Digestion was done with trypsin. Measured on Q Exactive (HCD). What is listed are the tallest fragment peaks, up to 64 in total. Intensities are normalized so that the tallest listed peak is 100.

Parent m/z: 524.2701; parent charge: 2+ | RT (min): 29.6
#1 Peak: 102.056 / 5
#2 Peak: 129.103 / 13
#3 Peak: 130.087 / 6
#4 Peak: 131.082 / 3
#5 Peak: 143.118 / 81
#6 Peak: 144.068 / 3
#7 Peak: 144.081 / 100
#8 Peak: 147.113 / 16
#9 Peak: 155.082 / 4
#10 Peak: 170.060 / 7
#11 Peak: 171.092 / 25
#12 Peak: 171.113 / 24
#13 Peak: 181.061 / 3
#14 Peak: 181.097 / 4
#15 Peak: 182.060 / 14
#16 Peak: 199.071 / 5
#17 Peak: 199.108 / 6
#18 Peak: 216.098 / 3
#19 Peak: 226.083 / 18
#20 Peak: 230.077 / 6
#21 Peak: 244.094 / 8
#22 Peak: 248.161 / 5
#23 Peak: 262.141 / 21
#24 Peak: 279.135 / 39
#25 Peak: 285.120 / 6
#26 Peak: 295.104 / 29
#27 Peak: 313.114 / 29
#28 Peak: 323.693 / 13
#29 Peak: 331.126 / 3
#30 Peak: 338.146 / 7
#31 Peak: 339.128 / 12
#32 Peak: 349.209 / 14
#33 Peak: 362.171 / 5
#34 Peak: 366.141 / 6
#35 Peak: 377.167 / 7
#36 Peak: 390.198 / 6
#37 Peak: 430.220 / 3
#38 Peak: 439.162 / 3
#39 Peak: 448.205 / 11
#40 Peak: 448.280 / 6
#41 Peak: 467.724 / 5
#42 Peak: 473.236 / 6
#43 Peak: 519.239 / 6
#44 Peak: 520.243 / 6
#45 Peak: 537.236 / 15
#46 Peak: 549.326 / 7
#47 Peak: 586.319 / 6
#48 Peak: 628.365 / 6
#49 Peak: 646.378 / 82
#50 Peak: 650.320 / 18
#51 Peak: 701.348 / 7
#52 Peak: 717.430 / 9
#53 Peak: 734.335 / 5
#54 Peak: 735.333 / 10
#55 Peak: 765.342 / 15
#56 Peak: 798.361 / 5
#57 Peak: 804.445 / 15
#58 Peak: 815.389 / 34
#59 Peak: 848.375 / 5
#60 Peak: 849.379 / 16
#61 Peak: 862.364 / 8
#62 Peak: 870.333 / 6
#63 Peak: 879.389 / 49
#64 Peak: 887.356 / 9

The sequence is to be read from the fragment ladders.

Neutral precursor mass: 1046.526 Da, from m/z 524.2701 at charge 2+.

From the C-terminus, the y series, with water plus one proton (19.018) as its origin:
y1 147.113: +128.095 = K
y2 248.161: +101.048 = T
y3 349.209: +101.048 = T
y4 448.280: +99.071 = V
y5 549.326: +101.046 = T
y6 646.378: +97.052 = P
y8 804.445: +158.067 = a gap (could be A + S, or G + T, in either order)
Intact peptide (MH+) less the final y ion: 243.09 = a gap (could be D + Q, or E + N, or G + W, in either order)

Starting from a proton (1.007), the b series reads from the N-terminus:
b2 244.094: +243.087 = a gap (could be D + Q, or E + N, or G + W, in either order)
b3 331.126: +87.032 = S

Across the two ladders, b 331.126 to the complement of y 646.378: 71.04 = A

Reading, N- to C-terminus: (243.087 Da)SAPTVTTK (unresolved stretches are given as masses).

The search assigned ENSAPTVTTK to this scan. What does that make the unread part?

243.087: EN, 243.086 by calculation
Calculated mass 1046.524 Da; observed 1046.526 Da.

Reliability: 0.99
Assignments: a1 102.056 | y1-H2O 129.103 | y1-NH3 130.087 | y1 147.113 | a2 216.098 | b2-H2O 226.083 | b2 244.094 | y2 248.161 | b3-H2O 313.114 | y6²⁺ 323.693 | b3 331.126 | y3 349.209 | y4 448.280 | y5 549.326 | y6-H2O 628.365 | y6 646.378 | y8 804.445